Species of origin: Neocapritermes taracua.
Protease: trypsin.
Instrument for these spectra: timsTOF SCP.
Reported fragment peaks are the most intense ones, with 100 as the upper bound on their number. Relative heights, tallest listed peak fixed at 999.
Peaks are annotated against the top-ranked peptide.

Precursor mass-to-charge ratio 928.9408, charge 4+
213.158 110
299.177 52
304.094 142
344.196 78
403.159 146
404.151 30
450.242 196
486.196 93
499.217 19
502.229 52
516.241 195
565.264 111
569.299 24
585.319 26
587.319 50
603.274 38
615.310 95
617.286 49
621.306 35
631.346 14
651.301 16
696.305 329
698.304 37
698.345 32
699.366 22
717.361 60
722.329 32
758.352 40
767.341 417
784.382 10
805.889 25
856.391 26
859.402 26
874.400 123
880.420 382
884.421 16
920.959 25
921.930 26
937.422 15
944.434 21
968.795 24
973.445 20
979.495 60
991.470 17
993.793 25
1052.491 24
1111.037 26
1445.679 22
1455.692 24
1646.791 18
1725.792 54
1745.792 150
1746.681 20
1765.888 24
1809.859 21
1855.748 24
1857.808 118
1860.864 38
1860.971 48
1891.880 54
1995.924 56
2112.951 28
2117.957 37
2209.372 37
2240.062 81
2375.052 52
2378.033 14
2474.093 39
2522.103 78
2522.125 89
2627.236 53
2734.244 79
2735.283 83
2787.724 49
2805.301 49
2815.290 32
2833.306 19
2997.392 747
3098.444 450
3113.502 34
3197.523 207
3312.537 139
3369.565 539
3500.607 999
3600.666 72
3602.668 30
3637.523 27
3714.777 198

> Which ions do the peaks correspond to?
m/z 450.242: y3 +QFR
m/z 565.264: y4 +D
m/z 696.305: y5 +M
m/z 767.341: y6 +A
m/z 880.420: y7 +I
m/z 979.495: y8 +V
m/z 1745.792: y14
m/z 1995.924: y16 +HL
m/z 2240.062: y18 +PF
m/z 2627.236: y21 +LHH
m/z 2997.392: y25
m/z 3098.444: y26 +T
m/z 3197.523: y27 +V
m/z 3312.537: y28 +D
m/z 3369.565: y29 +G
m/z 3500.607: y30 +M
m/z 213.158: b2 +IV
m/z 344.196: b3 +M
m/z 516.241: b5 +GD
m/z 615.310: b6 +V
m/z 859.402: b16 2+
m/z 2734.244: b24
m/z 2833.306: b25 +V
m/z 698.345: b7-H2O
m/z 1455.692: b14-H2O
m/z 2815.290: b25-H2O
m/z 587.319: a6
m/z 304.094: internal MGD
m/z 403.159: internal VMGD

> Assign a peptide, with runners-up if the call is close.
  IVMGDVTPASDLHHPFHLHGYDFFVIAMDQFR | almost certain

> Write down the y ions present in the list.
y3, y4, y5, y6, y7, y8, y14, y16, y18, y21, y25, y26, y27, y28, y29 and y30.

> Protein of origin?
Laccase BP76 (A0A0S3AND7), residues 530 to 561.

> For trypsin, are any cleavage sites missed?
No site was missed.

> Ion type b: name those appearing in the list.
b2, b3, b5, b6, b16, b24 and b25.